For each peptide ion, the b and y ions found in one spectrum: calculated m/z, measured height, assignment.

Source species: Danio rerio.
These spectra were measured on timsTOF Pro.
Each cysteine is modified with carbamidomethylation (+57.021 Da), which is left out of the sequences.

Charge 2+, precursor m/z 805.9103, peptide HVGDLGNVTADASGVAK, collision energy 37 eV
237.135 49 b(2)
294.156 35 b(3)
317.218 14 y(3)
374.240 16 y(4)
409.183 100 b(4)
461.272 32 y(5)
522.267 82 b(5)
532.309 30 y(6)
579.289 64 b(6)
647.336 47 y(7)
693.331 20 b(7)
718.373 44 y(8)
792.400 70 b(8)
819.421 73 y(9)
893.448 7 b(9)
918.489 18 y(10)
964.485 22 b(10)
1032.532 25 y(11)
1079.512 7 b(11)
1089.553 14 y(12)
1150.549 6 b(12)
1202.638 28 y(13)
1237.581 15 b(13)
1294.602 7 b(14)
1317.664 8 y(14)
1374.686 9 y(15)
1393.671 28 b(15)

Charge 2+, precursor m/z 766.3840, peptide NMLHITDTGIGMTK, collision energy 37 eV
246.091 49 b(2)
248.160 24 y(2)
359.175 90 b(3)
379.201 60 y(3)
436.222 12 y(4)
496.234 49 b(4)
549.307 18 y(5)
606.328 50 y(6)
609.318 41 b(5)
707.376 46 y(7)
710.365 59 b(6)
822.403 77 y(8)
825.392 14 b(7)
923.450 100 y(9)
926.440 36 b(8)
983.461 12 b(9)
1036.534 51 y(10)
1096.546 22 b(10)
1153.567 12 b(11)
1173.593 11 y(11)
1284.608 12 b(12)
1385.655 14 b(13)

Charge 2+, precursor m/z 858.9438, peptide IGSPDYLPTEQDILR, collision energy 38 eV
258.145 47 b(3)
355.198 33 b(4)
401.287 42 y(3)
516.314 40 y(4)
633.288 25 b(6)
644.373 24 y(5)
746.372 35 b(7)
971.516 100 y(8)
1084.600 56 y(9)

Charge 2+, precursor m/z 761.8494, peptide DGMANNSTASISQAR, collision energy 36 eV
374.215 68 y(3)
375.133 11 b(4)
461.247 100 y(4)
489.176 59 b(5)
574.331 41 y(5)
603.219 14 b(6)
661.363 41 y(6)
732.400 38 y(7)
833.448 25 y(8)
920.480 16 y(9)

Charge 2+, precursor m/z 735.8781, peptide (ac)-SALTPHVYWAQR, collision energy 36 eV
201.087 29 b(2)
314.171 64 b(3)
374.215 52 y(3)
415.219 16 b(4)
512.271 39 b(5)
560.294 62 y(4)
649.330 62 b(6)
723.357 100 y(5)
748.399 71 b(7)
822.426 80 y(6)
959.485 67 y(7)
1056.537 70 y(8)
1157.585 14 y(9)

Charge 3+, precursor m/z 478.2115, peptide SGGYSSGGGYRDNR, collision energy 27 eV
280.649 39 y(4)^2+
289.162 51 y(2)
404.189 15 y(3)
419.202 18 y(7)^2+
447.712 22 y(8)^2+
452.178 3 b(5)
491.228 67 y(9)^2+
534.745 100 y(10)^2+
560.290 7 y(4)
616.276 30 y(11)^2+
644.787 21 y(12)^2+
673.298 15 y(13)^2+
723.353 17 y(5)
894.418 4 y(8)
981.450 16 y(9)

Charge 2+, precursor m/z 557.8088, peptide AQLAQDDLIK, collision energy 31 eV
313.187 42 b(3)
373.281 49 y(3)
488.308 26 y(4)
603.335 100 y(5)
731.393 34 y(6)
802.430 20 y(7)
915.515 9 y(8)

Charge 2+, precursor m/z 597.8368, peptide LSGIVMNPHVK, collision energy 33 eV
371.229 20 b(4)
383.240 48 y(3)
480.293 100 y(4)
594.336 67 y(5)
725.376 43 y(6)
824.445 39 y(7)
994.550 37 y(9)
1081.582 22 y(10)

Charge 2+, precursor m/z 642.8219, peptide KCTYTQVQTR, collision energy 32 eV
289.133 39 b(2)
390.181 33 b(3)
404.225 35 y(3)
503.294 23 y(4)
553.244 11 b(4)
631.352 12 y(5)
732.400 100 y(6)
881.419 20 b(7)
895.463 23 y(7)
996.511 36 y(8)
1156.542 13 y(9)

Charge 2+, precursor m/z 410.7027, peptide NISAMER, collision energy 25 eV
304.162 44 y(2)
315.166 28 b(3)
435.202 19 y(3)
506.239 59 y(4)
593.271 100 y(5)
706.355 6 y(6)

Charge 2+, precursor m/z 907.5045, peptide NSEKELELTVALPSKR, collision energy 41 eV
331.125 100 b(3)
459.220 54 b(4)
487.299 75 y(4)
588.262 19 b(5)
600.383 46 y(5)
671.420 33 y(6)
701.346 68 b(6)
770.488 36 y(7)
871.536 98 y(8)
984.620 40 y(9)

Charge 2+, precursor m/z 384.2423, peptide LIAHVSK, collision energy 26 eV
234.145 26 y(2)
333.213 49 y(3)
435.271 5 b(4)
470.272 25 y(4)
541.309 100 y(5)
654.393 24 y(6)